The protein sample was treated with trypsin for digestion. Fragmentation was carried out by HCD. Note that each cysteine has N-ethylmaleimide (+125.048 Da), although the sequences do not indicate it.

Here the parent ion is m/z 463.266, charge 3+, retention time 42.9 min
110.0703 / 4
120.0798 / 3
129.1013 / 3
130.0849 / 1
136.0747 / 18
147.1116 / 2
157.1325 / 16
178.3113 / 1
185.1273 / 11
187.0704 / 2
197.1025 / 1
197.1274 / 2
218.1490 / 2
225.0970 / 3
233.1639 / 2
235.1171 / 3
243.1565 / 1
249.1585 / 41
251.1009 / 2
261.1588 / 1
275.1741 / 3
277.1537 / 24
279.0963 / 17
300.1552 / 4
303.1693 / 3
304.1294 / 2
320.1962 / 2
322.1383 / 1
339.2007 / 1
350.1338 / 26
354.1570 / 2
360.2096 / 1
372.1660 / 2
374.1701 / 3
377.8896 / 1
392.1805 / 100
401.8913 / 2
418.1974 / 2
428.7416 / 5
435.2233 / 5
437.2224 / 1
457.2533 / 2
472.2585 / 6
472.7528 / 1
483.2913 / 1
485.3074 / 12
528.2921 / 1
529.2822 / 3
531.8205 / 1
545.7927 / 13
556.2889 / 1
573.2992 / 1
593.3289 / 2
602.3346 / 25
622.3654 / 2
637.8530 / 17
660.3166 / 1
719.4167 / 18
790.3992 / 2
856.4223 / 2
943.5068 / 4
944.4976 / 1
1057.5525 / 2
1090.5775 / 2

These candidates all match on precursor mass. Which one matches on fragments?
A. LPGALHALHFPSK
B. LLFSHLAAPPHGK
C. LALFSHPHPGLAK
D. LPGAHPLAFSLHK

Select C (LALFSHPHPGLAK).

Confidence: confident, 99%
Assignments: 110.0703 [Imm-H], 120.0798 [Imm-F], 129.1013 [y1-H2O], 130.0849 [y1-NH3], 147.1116 [y1], 157.1325 [a2], 185.1273 [b2], 218.1490 [y2], 243.1565 [y5++], 303.1693 [y6-NH3++], 339.2007 [int(PGLA)], 354.1570 [int(FSH-H2O)], 360.2096 [y7++], 372.1660 [int(FSH)], 401.8913 [y11+++], 428.7416 [y8++], 472.2585 [y9++], 485.3074 [y5], 529.2822 [b10++], 545.7927 [y10++], 593.3289 [y11-H2O++], 602.3346 [y11++], 622.3654 [y6], 637.8530 [y12++], 719.4167 [y7], 943.5068 [y9], 1057.5525 [b10], 1090.5775 [y10]